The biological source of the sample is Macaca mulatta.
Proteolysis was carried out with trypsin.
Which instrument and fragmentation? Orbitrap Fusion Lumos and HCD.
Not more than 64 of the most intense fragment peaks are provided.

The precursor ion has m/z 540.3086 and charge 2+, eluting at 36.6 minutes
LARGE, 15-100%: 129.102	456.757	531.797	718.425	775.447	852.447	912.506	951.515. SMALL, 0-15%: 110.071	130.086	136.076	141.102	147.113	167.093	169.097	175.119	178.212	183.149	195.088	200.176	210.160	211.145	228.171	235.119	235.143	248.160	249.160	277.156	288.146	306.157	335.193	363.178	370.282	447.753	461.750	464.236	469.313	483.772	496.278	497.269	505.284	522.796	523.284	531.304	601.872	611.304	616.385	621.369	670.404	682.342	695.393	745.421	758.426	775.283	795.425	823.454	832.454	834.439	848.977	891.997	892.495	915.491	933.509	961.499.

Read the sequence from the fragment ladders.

Precursor neutral mass is 1078.603 Da (m/z 540.3086, charge state 2+).

From a start of water plus a proton (19.018), the y ions read from the C-terminal end:
y1 147.113: +128.095 = K
y2 248.160: +101.047 = T
y3 335.193: +87.033 = S
y4 464.236: +129.043 = E
y5 611.304: +147.068 = F
y6 682.342: +71.038 = A
y7 795.425: +113.083 = L/I
y8 852.447: +57.022 = G
y9 951.515: +99.068 = V
From the last y ion up to MH+: 128.09 = K

Take a proton (1.007) as the start and read the b series from the N-terminus:
b2 228.171: +227.164 = a gap, perhaps K + V
b(n) 469.313: +241.142 = a gap, perhaps L/I + Q
b(n) 616.385: +147.072 = F
b(n) 745.421: +129.036 = E
b(n) 832.454: +87.033 = S
b(n) 933.509: +101.055 = T
Step from the final b ion to the whole peptide (MH+ - H2O): 128.09 = K

The spectrum is assigned to KVGLAFESTK, calculated mass 1078.602 Da. Telling L from I takes more than these masses.

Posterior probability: 0.99
Identified fragments: y1-H2O at 129.102 | y1-NH3 at 130.086 | y1 at 147.113 | a2 at 200.176 | b2-H2O at 210.160 | b2-NH3 at 211.145 | b2 at 228.171 | y2 at 248.160 | y5(2+) at 306.157 | y3 at 335.193 | y4 at 464.236 | b5 at 469.313 | parent-H2O(2+) at 531.304 | parent-NH3(2+) at 531.797 | y5 at 611.304 | b6 at 616.385 | y6 at 682.342 | b7 at 745.421 | y7 at 795.425 | b8 at 832.454 | y8-H2O at 834.439 | y8 at 852.447 | b9-H2O at 915.491 | b9 at 933.509 | y9 at 951.515